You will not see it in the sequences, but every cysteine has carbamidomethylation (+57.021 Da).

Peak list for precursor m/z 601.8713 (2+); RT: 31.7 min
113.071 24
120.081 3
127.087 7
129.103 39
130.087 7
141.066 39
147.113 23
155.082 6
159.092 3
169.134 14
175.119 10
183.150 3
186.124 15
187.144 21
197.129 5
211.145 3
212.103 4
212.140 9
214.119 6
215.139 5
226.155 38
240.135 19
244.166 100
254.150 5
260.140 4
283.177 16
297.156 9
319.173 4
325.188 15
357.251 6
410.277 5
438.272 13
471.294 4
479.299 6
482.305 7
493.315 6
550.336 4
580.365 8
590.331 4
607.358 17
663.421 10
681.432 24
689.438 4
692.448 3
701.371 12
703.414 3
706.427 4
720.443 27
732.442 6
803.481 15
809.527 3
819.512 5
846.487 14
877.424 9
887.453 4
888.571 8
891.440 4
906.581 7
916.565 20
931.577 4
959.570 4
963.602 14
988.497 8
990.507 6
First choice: [Carbamyl]-PVGPKPINLPK (confidence 99%)
Formula: C56H95N15O14
Monoisotopic mass: 1201.7183 Da
Intensity explained: 64%
From protein: FYN-binding protein 1 (FYB1, O15117)
Fragment annotation: {"113.071": "a1", "127.087": "GP-CO internal", "129.103": "y1-H2O", "130.087": "y1-NH3", "141.066": "b1", "147.113": "y1", "155.082": "GP internal", "183.150": "PI-CO internal", "211.145": "PI internal", "212.140": "a2", "226.155": "y2-H2O", "240.135": "b2", "244.166": "y2", "254.150": "VGP internal", "283.177": "GPK internal", "297.156": "b3", "325.188": "PIN internal", "357.251": "y3", "438.272": "PINL internal", "471.294": "y4", "482.305": "y9²⁺", "550.336": "PKPIN internal", "663.421": "PKPINL internal", "681.432": "y6", "732.442": "b7", "809.527": "y7", "846.487": "b8", "906.581": "y8", "931.577": "a9", "959.570": "b9", "963.602": "y9"}

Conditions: Taxonomy: Homo sapiens. Sample conditions: clinical group: histologically normal; time: adult; material: CD4+ T cells; extract: basic reversed-phase peptide fractionation; method: basic reversed-phase fractionation, LTQ Orbitrap Velos; fraction: 11. The digestion used trypsin. Fragmented using HCD.